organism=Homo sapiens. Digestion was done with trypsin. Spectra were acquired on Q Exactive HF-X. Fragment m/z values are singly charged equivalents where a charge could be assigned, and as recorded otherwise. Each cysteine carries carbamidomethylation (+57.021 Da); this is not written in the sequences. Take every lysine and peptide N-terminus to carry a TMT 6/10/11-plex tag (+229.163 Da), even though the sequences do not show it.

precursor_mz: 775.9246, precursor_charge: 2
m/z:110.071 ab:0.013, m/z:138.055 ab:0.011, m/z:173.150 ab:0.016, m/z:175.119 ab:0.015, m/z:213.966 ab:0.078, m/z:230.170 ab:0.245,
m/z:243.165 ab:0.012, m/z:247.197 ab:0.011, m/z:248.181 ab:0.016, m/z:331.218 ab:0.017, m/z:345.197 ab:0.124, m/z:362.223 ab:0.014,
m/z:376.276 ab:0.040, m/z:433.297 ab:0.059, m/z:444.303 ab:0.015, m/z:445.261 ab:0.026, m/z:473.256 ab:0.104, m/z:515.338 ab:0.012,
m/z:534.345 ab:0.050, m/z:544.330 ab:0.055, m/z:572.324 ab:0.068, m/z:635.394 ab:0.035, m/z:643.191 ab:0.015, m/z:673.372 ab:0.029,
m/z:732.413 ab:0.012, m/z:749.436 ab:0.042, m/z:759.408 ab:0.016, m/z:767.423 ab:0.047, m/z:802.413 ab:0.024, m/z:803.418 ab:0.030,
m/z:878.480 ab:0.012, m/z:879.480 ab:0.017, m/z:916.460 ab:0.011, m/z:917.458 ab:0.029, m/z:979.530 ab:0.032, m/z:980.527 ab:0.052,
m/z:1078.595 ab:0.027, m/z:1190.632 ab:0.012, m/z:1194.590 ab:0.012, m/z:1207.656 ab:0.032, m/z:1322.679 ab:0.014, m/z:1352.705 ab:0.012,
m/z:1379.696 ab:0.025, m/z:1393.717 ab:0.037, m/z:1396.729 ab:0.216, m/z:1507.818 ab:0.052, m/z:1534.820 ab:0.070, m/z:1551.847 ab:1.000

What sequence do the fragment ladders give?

Neutral mass 1549.835 Da (precursor m/z 775.9246, 2+).

The y ladder begins at 19.018 (water plus a proton) and is read from the C-terminus:
y1 376.276: +357.258 = K(+229.16)
y2 433.297: +57.021 = G
y3 534.345: +101.048 = T
y4 635.394: +101.049 = T
y5 749.436: +114.042 = N
y6 878.480: +129.044 = E
y7 979.530: +101.050 = T
y8 1078.595: +99.065 = V
Subtract the last y ion from the whole peptide (MH+): 472.25 = a gap that fits D + Q, or E + N, or G + W, after taking off the terminal +229.16 (order open)

b ions, from the N-terminus, starting at a proton (1.007):
b1 345.197: +344.190 = D with the terminal +229.16
b2 473.256: +128.059 = Q
b3 572.324: +99.068 = V
b4 673.372: +101.048 = T
b5 802.413: +129.041 = E
b6 916.460: +114.047 = N

The match is DQVTENTTGK (calculated mass 1549.835 Da).

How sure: almost certain, 99%
Fragment ions: 230.170: cleaved tag; 345.197: b1; 473.256: b2; 572.324: b3; 433.297: y2; 544.330: a3; 534.345: y3; 749.436: y5; 376.276: y1; 635.394: y4; 979.530: y7; 673.372: b4; 1078.595: y8; 445.261: a2; 802.413: b5; 878.480: y6; 732.413: y5-17; 916.460: b6